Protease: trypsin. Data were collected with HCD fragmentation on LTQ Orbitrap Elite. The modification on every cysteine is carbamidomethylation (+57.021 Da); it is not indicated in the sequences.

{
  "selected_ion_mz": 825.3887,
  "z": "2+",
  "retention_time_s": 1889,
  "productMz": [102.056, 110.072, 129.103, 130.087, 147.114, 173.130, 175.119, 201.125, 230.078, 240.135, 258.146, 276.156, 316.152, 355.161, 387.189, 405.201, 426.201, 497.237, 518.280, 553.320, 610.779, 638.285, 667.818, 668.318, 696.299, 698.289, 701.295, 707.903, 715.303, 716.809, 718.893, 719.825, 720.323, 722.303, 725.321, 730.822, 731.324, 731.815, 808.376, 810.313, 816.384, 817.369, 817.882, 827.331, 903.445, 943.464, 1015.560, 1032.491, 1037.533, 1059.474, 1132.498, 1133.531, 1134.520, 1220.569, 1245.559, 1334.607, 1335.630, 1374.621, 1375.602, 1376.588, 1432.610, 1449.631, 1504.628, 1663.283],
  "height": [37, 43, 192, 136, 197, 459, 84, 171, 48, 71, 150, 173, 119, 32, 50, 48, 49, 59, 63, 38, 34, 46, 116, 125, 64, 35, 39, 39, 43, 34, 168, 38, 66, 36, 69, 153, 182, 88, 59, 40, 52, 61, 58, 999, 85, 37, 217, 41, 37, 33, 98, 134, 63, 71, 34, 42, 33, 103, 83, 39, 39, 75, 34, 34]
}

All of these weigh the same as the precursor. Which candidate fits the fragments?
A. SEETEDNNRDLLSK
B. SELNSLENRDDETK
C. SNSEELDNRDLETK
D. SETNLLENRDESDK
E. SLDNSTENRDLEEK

Choice E, SLDNSTENRDLEEK. Matched b and y ions by option: 1 for A, 1 for B, 1 for C, 1 for D and 18 for E.

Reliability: 99%
Fragment annotation:
ion	m/z
y1-H2O	129.103
y1-NH3	130.087
y1	147.114
a2	173.130
b2	201.125
internal DN	230.078
y2-H2O	258.146
y2	276.156
b3	316.152
y3-H2O	387.189
y3	405.201
y4	518.280
y10²⁺	610.779
y11²⁺	667.818
y11²⁺ 13C	668.318
y12-NH3²⁺	716.809
y12²⁺	725.321
p-H2O²⁺	816.384
y7	903.445
y8	1032.491
b10	1132.498
y9	1133.531
y10	1220.569
b11	1245.559
y11	1334.607
b12	1374.621
y12-NH3	1432.610
y12	1449.631